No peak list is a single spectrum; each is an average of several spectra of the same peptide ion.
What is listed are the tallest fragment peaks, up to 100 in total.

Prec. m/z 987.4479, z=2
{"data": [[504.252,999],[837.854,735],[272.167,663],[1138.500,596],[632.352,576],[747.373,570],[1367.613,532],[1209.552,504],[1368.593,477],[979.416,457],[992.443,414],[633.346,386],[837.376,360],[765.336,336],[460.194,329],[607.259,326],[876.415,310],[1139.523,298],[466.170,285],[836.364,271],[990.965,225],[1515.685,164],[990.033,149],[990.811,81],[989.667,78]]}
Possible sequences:
  LWC[+57.0215]FGTAFDEDKPMTR (0.99)
Modifications: carbamidomethylation on C3 | Share of listed intensity explained: 81% | Backbone bonds with an ion: 9 of 15 | Order taken from the database: L1-W2, G5-T6, F8-D9, P13-R16
Annotated peaks: 272.167 -> a2, 460.194 -> b3, 466.170 -> int. C[+57.0215]FGT, 504.252 -> y4, 607.259 -> b4, 632.352 -> y5, 633.346 -> y5 13C, 747.373 -> y6, 765.336 -> b6, 836.364 -> b7, 837.854 -> y14^2+, 876.415 -> y7, 1138.500 -> y9, 1139.523 -> y9 13C, 1209.552 -> y10, 1367.613 -> y12, 1368.593 -> y12 13C

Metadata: The sample was sourced from Zea mays. The fragments were produced by CID.